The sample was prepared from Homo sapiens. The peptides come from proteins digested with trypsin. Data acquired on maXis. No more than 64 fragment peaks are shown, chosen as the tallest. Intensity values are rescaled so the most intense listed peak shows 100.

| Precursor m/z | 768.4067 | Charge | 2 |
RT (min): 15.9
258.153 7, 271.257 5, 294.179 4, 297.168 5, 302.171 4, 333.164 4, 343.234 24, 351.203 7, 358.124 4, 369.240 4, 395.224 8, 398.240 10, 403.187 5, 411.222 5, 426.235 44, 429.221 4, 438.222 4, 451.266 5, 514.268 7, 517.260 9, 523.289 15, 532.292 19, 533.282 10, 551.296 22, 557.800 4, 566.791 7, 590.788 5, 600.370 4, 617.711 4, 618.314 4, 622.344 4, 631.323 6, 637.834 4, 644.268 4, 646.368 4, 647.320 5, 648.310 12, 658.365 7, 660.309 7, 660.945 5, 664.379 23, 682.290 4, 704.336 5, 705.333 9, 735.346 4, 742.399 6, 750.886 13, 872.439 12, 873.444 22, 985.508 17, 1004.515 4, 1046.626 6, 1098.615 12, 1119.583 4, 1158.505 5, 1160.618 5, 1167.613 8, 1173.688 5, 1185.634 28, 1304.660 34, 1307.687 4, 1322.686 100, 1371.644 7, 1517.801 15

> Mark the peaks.
m/z 294.179: y(2)+ +FK
m/z 395.224: y(3)+ +T
m/z 532.292: y(4)+ +H
m/z 647.320: y(5)+ +D
m/z 872.439: y(7)+ +PQ
m/z 985.508: y(8)+ +L
m/z 1098.615: y(9)+ +I
m/z 1185.634: y(10)+ +S
m/z 1322.686: y(11)+ +H
m/z 551.296: b(5)+
m/z 664.379: b(6)+ +L
m/z 1004.515: b(9)+ +PQD
m/z 514.268: y(4)-H2O+
m/z 1167.613: y(10)-H2O+
m/z 1304.660: y(11)-H2O+
m/z 333.164: b(3)-H2O+
m/z 533.282: b(5)-H2O+
m/z 646.368: b(6)-H2O+
m/z 451.266: internal HSIL

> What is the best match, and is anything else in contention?
1) NVHSILPQDHTFK | 0.90

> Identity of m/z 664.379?
m/z 664.379 is labelled b(6)+, which refers to the first 6 residues (NVHSIL), charge 1+.

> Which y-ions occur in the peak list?
y2, y3, y4, y5, y7, y8, y9, y10 and y11.